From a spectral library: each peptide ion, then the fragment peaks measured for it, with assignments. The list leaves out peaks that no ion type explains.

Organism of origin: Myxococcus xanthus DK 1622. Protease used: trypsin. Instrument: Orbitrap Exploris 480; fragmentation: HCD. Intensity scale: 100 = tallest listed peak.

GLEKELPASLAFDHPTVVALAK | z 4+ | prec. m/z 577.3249
mz[371.231] = 9 int LEK
mz[384.219] = 20 b(7)²⁺
mz[399.759] = 13 y(8)²⁺
mz[402.273] = 11 y(4)
mz[454.244] = 13 b(9)-H2O²⁺
mz[468.287] = 24 y(9)²⁺
mz[471.197] = 10 int AFDH
mz[525.805] = 11 y(10)²⁺
mz[546.308] = 21 y(16)³⁺
mz[557.295] = 20 b(5)
mz[599.336] = 42 y(11)²⁺
mz[634.854] = 100 y(12)²⁺
mz[670.378] = 99 b(6)
mz[691.397] = 29 y(13)²⁺
mz[734.911] = 50 y(14)²⁺
mz[770.431] = 27 y(15)²⁺
mz[798.508] = 58 y(8)
mz[818.956] = 16 y(16)²⁺
mz[838.467] = 24 b(8)
mz[907.485] = 24 b(9)-H2O
mz[925.498] = 35 b(9)
How sure: 0.99

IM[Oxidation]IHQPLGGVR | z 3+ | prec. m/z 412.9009
mz[251.151] = 21 int IH
mz[261.127] = 13 b(2)
mz[266.125] = 13 int HQ
mz[299.687] = 16 y(6)²⁺
mz[320.168] = 24 b(5)²⁺
mz[371.200] = 8 y(4)-NH3
mz[379.207] = 13 int IHQ
mz[388.230] = 100 y(4)
mz[398.184] = 9 int M[Oxidation]IH
mz[432.246] = 23 y(8)²⁺
mz[483.273] = 7 a(4)
mz[501.315] = 28 y(5)
mz[511.269] = 16 b(4)
mz[526.245] = 11 int M[Oxidation]IHQ
mz[530.309] = 13 y(10)-CH4SO²⁺
mz[553.796] = 12 y(10)-NH3²⁺
mz[562.307] = 28 y(10)²⁺
mz[575.331] = 13 b(5)-CH4SO
mz[598.368] = 88 y(6)
mz[639.325] = 17 b(5)
mz[709.398] = 9 y(7)-NH3
mz[726.425] = 19 y(7)
mz[863.491] = 8 y(8)
How sure: 0.99

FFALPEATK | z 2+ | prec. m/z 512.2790
mz[267.149] = 97 a(2)
mz[273.150] = 1 y(5)²⁺
mz[295.144] = 37 b(2)
mz[298.140] = 10 int PEA
mz[301.187] = 11 y(3)-H2O
mz[319.198] = 12 y(3)
mz[332.198] = 2 int FAL
mz[366.182] = 26 b(3)
mz[399.188] = 7 int PEAT
mz[411.223] = 1 int ALPE
mz[438.747] = 1 y(8)²⁺
mz[448.241] = 2 y(4)
mz[527.283] = 6 y(5)-H2O
mz[545.293] = 83 y(5)
mz[640.362] = 2 y(6)-H2O
mz[658.377] = 25 y(6)
mz[711.407] = 3 y(7)-H2O
mz[729.415] = 100 y(7)
mz[876.483] = 19 y(8)
How sure: 0.99